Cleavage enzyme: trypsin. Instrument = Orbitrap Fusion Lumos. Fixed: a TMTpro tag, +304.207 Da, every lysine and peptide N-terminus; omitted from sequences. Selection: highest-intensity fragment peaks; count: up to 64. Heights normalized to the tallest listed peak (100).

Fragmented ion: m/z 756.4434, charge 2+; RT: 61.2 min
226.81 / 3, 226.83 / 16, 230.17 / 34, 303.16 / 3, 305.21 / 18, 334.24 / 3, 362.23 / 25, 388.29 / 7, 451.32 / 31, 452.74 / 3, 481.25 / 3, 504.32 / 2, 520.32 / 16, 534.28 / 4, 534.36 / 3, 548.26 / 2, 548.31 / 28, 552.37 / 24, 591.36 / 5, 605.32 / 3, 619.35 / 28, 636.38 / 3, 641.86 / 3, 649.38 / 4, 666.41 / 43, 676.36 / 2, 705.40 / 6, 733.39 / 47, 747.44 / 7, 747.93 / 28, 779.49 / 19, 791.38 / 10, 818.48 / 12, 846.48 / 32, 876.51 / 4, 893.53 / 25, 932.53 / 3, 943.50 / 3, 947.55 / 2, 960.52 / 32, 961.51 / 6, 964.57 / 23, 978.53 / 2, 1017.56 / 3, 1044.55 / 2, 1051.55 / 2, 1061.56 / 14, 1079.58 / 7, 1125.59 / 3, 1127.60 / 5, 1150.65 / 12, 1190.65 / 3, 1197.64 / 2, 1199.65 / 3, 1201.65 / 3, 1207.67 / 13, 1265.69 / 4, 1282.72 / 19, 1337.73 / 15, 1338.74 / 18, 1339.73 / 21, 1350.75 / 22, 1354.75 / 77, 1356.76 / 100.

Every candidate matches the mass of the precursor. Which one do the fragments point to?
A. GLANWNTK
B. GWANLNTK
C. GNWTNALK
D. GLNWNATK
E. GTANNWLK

Candidate B, GWANLNTK.

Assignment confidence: 99%
Explained peaks: 305.21 = intact tag, 334.24 = a1, 362.23 = b1, 451.32 = y1, 520.32 = a2, 534.36 = y2-18, 548.31 = b2, 552.37 = y2, 591.36 = a3, 619.35 = b3, 649.38 = y3-17, 666.41 = y3, 705.40 = a4, 733.39 = b4, 747.44 = precursor-18(2+), 747.93 = precursor-17(2+), 779.49 = y4, 818.48 = a5, 846.48 = b5, 876.51 = y5-17, 893.53 = y5, 932.53 = a6, 943.50 = b6-17, 947.55 = y6-17, 960.52 = b6, 964.57 = y6, 1044.55 = b7-17, 1061.56 = b7, 1150.65 = y7